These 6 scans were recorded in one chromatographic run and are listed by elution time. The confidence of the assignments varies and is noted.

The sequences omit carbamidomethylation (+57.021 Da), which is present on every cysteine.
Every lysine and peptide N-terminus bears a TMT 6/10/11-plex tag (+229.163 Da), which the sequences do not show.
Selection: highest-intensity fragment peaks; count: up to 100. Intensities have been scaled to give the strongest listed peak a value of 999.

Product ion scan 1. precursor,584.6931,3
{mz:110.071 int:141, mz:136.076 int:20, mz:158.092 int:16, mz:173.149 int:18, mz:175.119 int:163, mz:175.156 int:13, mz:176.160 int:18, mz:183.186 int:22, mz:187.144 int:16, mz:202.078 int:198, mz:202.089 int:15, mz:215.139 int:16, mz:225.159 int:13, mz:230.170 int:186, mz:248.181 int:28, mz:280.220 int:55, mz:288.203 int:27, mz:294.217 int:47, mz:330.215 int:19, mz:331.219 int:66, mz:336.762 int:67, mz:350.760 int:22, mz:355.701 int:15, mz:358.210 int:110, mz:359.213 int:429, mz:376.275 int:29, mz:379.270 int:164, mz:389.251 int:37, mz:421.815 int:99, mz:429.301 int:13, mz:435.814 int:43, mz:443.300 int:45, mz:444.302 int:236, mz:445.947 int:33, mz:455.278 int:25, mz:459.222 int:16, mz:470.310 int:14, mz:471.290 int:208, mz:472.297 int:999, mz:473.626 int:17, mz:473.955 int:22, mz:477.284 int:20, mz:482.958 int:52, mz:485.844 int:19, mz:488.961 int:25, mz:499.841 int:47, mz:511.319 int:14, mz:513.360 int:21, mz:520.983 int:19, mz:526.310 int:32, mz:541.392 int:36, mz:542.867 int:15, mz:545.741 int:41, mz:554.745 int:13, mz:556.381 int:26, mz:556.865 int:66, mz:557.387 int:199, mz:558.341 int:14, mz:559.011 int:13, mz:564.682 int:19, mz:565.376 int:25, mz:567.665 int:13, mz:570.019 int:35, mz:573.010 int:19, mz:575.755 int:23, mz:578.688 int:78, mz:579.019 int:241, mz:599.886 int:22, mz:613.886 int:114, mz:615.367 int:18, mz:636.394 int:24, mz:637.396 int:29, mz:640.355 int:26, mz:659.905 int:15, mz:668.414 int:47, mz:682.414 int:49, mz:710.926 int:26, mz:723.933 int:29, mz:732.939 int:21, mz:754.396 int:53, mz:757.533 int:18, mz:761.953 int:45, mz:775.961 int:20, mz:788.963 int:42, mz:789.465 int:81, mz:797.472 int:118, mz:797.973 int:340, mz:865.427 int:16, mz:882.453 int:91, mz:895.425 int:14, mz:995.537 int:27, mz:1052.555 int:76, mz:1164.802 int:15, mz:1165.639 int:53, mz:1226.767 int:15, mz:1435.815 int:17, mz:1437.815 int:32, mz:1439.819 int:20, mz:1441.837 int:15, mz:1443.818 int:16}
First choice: KLGLQNNHTIR
Conf.: leaning, 80%
Lower-ranked matches: KLGIQNNHTIR (doubtful, 15%)
Precursor neutral mass: 1751.057 Da
Explained peaks for the leading candidate: 110.071: Imm-H, 158.092: y_1-17, 175.119: y_1, 230.170: cleaved tag, 288.203: y_2, 294.217: b_1^2, 350.760: b_2^2, 379.270: b_3^2, 389.251: y_3, 435.814: b_4^2, 499.841: b_5^2, 526.310: y_4, 556.865: b_6^2, 578.688: parent-18^3, 579.019: parent-17^3, 613.886: b_7^2, 640.355: y_5, 682.414: b_8^2, 723.933: b_9-18^2, 732.939: b_9^2, 754.396: y_6, 757.533: b_3, 865.427: y_7-17, 882.453: y_7, 995.537: y_8, 1052.555: y_9, 1165.639: y_10, 1226.767: b_7

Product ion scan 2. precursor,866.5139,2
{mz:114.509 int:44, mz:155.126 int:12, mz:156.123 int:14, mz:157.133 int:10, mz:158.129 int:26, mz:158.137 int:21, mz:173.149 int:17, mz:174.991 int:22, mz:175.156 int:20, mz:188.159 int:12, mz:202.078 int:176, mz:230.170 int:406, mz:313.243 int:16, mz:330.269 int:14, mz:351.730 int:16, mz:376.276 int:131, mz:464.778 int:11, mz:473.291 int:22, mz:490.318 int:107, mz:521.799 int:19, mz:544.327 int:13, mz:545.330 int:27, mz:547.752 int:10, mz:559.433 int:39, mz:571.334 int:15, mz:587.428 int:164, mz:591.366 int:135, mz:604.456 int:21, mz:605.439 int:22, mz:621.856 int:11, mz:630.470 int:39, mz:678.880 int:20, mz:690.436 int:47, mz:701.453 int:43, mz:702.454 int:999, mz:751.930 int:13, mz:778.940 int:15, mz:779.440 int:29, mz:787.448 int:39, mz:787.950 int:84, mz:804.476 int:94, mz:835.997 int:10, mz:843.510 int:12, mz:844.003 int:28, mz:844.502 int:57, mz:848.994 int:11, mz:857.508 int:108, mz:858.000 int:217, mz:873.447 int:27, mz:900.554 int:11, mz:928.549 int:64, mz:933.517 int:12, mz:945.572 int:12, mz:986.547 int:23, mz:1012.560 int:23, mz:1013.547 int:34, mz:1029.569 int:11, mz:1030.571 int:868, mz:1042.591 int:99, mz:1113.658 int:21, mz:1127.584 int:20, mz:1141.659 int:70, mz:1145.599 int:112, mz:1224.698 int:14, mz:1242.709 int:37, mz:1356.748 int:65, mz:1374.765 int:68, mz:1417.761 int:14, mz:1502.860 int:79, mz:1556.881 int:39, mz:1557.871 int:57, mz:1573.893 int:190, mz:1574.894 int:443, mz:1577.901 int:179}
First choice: KDPENVTNK
Conf.: confident, 99%
Lower-ranked matches: none found
Mods: only the fixed ones
Matched intensity: 67%
Precursor neutral mass: 1731.013 Da
Explained peaks: 230.170: cleaved tag, 376.276: y_1, 464.778: b_4^2, 473.291: y_2-17, 490.318: y_2, 521.799: b_5^2, 559.433: a_1, 571.334: b_6^2, 587.428: b_1, 591.366: y_3, 621.856: b_7^2, 678.880: b_8^2, 690.436: y_4, 702.454: b_2, 787.448: y_5-17, 804.476: y_5, 857.508: parent-18^2, 858.000: parent-17^2, 900.554: a_4, 928.549: b_4, 933.517: y_6, 1012.560: y_7-18, 1013.547: y_7-17, 1030.571: y_7, 1042.591: b_5, 1113.658: a_6, 1127.584: y_8-18, 1141.659: b_6, 1145.599: y_8, 1224.698: b_7-18, 1242.709: b_7, 1356.748: b_8

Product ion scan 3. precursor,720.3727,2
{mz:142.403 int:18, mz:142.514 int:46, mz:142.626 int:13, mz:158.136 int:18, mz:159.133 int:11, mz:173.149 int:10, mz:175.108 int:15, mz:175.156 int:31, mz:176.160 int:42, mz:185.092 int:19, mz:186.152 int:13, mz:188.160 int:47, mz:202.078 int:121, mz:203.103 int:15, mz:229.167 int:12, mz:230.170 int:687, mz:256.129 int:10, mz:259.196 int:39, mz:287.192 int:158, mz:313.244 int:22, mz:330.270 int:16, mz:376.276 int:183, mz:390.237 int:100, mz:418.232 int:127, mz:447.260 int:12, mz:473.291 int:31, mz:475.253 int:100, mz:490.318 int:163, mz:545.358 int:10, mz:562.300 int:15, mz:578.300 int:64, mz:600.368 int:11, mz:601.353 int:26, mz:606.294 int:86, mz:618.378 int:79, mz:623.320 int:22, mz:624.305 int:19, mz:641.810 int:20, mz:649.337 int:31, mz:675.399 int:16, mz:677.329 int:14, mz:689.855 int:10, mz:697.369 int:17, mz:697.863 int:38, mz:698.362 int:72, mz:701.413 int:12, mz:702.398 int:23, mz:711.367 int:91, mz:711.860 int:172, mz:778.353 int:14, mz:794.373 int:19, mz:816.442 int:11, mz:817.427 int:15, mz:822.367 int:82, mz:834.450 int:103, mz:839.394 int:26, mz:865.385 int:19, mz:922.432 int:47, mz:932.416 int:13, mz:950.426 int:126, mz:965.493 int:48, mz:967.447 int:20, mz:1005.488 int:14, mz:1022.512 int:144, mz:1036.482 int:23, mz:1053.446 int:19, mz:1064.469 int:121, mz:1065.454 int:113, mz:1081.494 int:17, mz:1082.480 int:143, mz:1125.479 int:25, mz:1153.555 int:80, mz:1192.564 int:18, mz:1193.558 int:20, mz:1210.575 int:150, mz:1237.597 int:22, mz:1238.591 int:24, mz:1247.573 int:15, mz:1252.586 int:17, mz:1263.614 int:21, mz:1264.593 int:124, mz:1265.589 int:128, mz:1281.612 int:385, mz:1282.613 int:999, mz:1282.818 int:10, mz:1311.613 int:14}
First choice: GMGMDTQNK
Conf.: confident, 99%
Lower-ranked matches: none found
Mods: only the fixed ones
Matched intensity: 49%
Precursor neutral mass: 1438.731 Da
Explained peaks: 230.170: cleaved tag, 259.196: a_1, 287.192: b_1, 376.276: y_1, 390.237: a_2, 418.232: b_2, 447.260: a_3, 473.291: y_2-17, 475.253: b_3, 490.318: y_2, 578.300: a_4, 600.368: y_3-18, 601.353: y_3-17, 606.294: b_4, 618.378: y_3, 701.413: y_4-18, 702.398: y_4-17, 711.367: parent-18^2, 711.860: parent-17^2, 794.373: a_6, 816.442: y_5-18, 817.427: y_5-17, 822.367: b_6, 834.450: y_5, 922.432: a_7, 932.416: b_7-18, 950.426: b_7, 965.493: y_6, 1005.488: y_7-17, 1022.512: y_7, 1036.482: a_8, 1064.469: b_8, 1153.555: y_8

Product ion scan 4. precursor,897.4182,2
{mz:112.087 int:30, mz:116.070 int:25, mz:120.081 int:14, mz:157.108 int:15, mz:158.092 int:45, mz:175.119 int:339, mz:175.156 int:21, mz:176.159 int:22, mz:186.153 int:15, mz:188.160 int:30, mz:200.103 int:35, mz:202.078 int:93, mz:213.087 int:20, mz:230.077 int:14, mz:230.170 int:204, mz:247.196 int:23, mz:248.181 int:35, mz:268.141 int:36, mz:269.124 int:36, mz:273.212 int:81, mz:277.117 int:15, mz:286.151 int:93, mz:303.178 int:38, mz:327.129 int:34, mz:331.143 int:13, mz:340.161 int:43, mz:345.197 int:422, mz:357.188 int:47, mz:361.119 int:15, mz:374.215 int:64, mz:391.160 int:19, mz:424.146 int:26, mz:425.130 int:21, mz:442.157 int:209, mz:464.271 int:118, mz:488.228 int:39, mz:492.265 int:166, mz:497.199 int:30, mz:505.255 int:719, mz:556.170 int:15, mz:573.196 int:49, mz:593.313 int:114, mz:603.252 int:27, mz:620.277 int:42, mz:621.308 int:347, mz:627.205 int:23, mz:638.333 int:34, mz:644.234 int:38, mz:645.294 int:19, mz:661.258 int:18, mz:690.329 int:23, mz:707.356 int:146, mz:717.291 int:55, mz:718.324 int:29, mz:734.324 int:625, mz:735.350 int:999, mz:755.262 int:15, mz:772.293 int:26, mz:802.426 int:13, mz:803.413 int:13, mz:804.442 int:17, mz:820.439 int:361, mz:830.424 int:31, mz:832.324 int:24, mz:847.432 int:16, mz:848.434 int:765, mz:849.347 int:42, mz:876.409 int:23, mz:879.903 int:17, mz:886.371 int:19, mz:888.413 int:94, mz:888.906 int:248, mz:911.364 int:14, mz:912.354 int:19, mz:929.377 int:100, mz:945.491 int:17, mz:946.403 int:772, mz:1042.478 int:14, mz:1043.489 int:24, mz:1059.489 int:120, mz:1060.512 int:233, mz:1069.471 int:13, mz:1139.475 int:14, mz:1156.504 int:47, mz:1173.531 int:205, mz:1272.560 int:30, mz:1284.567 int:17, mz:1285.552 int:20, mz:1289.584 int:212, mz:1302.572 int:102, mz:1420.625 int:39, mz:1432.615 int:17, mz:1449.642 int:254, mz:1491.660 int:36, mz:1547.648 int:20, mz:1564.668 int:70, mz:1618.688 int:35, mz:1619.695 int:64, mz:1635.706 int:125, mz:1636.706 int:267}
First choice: DFENIPDNDMAQR
Conf.: confident, 99%
Lower-ranked matches: none found
Mods: only the fixed ones
Matched intensity: 86%
Precursor neutral mass: 1792.822 Da
Explained peaks: 112.087: Imm-R-17, 120.081: Imm-F, 157.108: y_1-18, 158.092: y_1-17, 175.119: y_1, 200.103: int(AQ), 213.087: int(PD), 230.077: int(DN), 230.170: cleaved tag, 277.117: int(FE), 286.151: y_2-17, 303.178: y_2, 327.129: int(PDN), 331.143: int(MAQ), 345.197: b_1, 357.188: y_3-17, 361.119: int(NDM), 374.215: y_3, 391.160: int(FEN), 442.157: int(PDND), 464.271: a_2, 488.228: y_4-17, 492.265: b_2, 505.255: y_4, 573.196: int(PDNDM), 593.313: a_3, 603.252: y_5-17, 620.277: y_5, 621.308: b_3, 644.234: int(PDNDMA), 707.356: a_4, 717.291: y_6-17, 718.324: b_4-17, 734.324: y_6, 735.350: b_4, 820.439: a_5, 830.424: b_5-18, 832.324: y_7-17, 848.434: b_5, 849.347: y_7, 888.413: parent-18^2, 888.906: parent-17^2, 929.377: y_8-17, 945.491: b_6, 946.403: y_8, 1043.489: b_7-17, 1059.489: y_9, 1060.512: b_7, 1156.504: y_10-17, 1173.531: y_10, 1272.560: b_9-17, 1284.567: y_11-18, 1285.552: y_11-17, 1289.584: b_9, 1302.572: y_11, 1420.625: b_10, 1432.615: y_12-17, 1449.642: y_12, 1491.660: b_11

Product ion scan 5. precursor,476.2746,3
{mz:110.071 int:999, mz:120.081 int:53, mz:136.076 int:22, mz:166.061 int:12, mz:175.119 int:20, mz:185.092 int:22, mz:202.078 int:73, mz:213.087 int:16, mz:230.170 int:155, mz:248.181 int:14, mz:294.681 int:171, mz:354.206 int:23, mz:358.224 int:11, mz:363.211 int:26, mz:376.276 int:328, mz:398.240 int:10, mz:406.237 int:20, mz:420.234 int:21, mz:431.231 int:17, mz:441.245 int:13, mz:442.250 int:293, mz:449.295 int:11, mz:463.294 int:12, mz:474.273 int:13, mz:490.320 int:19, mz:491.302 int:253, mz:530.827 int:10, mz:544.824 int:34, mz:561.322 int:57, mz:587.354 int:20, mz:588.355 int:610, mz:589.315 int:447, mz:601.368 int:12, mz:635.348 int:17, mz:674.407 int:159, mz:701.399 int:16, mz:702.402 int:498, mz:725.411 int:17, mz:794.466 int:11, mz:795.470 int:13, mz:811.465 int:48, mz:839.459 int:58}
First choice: PDFLHPDK
Conf.: confident, 99%
Lower-ranked matches: none found
Mods: only the fixed ones
Matched intensity: 92%
Precursor neutral mass: 1425.802 Da
Explained peaks: 110.071: Imm-H, 120.081: Imm-F, 185.092: int(PD-28), 213.087: int(PD), 230.170: cleaved tag, 294.681: y_3^2, 354.206: y_4-18^2, 363.211: y_4^2, 376.276: y_1, 420.234: b_5^2, 442.250: b_2, 474.273: y_2-17, 491.302: y_2, 561.322: a_3, 588.355: y_3, 589.315: b_3, 674.407: a_4, 702.402: b_4, 725.411: y_4, 811.465: a_5, 839.459: b_5

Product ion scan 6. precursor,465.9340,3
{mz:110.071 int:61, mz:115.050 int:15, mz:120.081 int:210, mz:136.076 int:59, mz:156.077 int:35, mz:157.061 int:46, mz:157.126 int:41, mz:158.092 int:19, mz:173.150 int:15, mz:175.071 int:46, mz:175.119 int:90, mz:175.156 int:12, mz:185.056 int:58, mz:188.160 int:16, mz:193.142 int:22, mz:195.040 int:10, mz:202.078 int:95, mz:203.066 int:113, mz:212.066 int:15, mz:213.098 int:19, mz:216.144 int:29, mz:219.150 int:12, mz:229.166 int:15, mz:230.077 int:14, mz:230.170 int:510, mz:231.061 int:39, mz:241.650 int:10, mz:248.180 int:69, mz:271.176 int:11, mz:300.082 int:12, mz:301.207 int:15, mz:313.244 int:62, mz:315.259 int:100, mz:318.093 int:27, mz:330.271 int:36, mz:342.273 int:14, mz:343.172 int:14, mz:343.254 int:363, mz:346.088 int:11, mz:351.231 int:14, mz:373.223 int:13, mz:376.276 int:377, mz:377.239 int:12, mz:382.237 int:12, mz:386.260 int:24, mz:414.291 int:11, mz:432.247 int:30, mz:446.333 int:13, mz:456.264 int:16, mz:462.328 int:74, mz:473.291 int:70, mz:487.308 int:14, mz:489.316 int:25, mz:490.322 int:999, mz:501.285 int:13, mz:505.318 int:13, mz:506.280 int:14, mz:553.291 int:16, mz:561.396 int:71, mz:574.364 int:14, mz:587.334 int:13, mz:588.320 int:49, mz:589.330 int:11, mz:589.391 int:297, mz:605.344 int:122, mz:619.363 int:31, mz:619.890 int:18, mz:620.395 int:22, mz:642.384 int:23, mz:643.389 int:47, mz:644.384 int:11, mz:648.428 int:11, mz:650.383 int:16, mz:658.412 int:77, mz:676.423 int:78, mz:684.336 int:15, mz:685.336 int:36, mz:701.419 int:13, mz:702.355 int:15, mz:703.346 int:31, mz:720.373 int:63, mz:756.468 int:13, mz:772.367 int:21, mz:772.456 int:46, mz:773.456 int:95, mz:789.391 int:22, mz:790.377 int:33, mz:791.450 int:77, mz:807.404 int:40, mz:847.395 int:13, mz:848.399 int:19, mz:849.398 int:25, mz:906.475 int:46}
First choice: IFVSDDNK
Conf.: confident, 99%
Lower-ranked matches: none found
Mods: only the fixed ones
Matched intensity: 72%
Precursor neutral mass: 1394.780 Da
Explained peaks: 120.081: Imm-F, 175.071: int(SD-28), 185.056: int(SD-18), 203.066: int(SD), 230.077: int(DN), 230.170: cleaved tag, 231.061: int(DD), 300.082: int(SDD-18), 315.259: a_1, 318.093: int(SDD), 343.254: b_1, 376.276: y_1, 462.328: a_2, 473.291: y_2-17, 490.322: b_2, 561.396: a_3, 587.334: y_3-18, 588.320: y_3-17, 589.391: b_3, 605.344: y_3, 648.428: a_4, 658.412: b_4-18, 676.423: b_4, 702.355: y_4-18, 703.346: y_4-17, 720.373: y_4, 789.391: y_5-18, 790.377: y_5-17, 791.450: b_5, 807.404: y_5, 906.475: b_6

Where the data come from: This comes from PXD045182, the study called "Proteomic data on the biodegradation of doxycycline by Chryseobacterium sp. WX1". organism=Chryseobacterium sp. P567. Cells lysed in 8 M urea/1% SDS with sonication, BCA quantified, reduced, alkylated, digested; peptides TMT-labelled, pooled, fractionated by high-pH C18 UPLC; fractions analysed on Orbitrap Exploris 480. Experimental condition: strain: WX1; material: cells; time: 24 h; medium: doxycycline degradation medium. Digestion protease: trypsin. Setup: Orbitrap Exploris 480, HCD.